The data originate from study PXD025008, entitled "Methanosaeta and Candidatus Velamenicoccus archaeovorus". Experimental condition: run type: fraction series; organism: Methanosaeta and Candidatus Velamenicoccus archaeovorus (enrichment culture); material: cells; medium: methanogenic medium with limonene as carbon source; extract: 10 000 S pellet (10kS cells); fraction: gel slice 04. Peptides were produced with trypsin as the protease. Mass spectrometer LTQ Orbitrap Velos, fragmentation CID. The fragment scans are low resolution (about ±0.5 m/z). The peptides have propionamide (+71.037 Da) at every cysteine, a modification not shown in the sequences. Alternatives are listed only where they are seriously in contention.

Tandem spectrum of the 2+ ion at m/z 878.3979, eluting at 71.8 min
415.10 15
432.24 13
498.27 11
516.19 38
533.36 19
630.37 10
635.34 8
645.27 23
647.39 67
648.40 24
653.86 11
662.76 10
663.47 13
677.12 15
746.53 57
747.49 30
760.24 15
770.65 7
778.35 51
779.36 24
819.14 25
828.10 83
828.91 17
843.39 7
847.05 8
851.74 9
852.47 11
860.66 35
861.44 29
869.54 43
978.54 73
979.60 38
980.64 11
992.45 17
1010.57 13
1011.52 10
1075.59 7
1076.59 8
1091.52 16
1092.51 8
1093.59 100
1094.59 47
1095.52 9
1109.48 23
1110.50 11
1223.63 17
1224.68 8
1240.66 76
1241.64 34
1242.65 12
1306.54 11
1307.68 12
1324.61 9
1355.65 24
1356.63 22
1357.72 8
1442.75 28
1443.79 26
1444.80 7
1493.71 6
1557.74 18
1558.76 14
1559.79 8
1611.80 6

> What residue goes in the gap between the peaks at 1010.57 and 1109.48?
The peaks are 98.91 apart, matching valine (V) with residue mass 99.07.

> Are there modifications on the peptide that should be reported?
Negative.

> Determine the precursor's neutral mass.
Multiplying (m/z − 1.00728) by 2 gives a neutral mass of 1754.781 Da.

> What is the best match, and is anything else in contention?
{"TPDSDFDTMVNTWVK": "99%"}

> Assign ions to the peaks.
432.24 [y3], 498.27 [b5-18], 516.19 [b5], 533.36 [y4], 630.37 [y5-17], 635.34 [a6], 645.27 [b6-18], 647.39 [y5], 648.40 [y5 M+1], 746.53 [y6], 747.49 [y6 M+1], 760.24 [b7-18], 770.65 [y13-18^2], 778.35 [b7], 779.36 [b7 M+1], 828.10 [y14^2], 869.54 [p-18^2], 978.54 [y8], 979.60 [y8 M+1], 992.45 [b9-18], 1010.57 [b9], 1011.52 [b9 M+1], 1075.59 [y9-18], 1076.59 [y9-17], 1091.52 [b10-18], 1093.59 [y9], 1094.59 [y9 M+1], 1109.48 [b10], 1110.50 [b10 M+1], 1223.63 [b11 or y10-17], 1240.66 [y10], 1241.64 [y10 M+1], 1306.54 [b12-18], 1324.61 [b12], 1355.65 [y11], 1356.63 [y11 M+1], 1442.75 [y12], 1443.79 [y12 M+1], 1493.71 [b13-17], 1557.74 [y13], 1558.76 [y13 M+1]

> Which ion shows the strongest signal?
The identity of the m/z 1093.59 peak is y9: the last 9 residues (DTMVNTWVK), charge 1+.

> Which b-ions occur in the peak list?
b5, b7, b9, b10 and b12.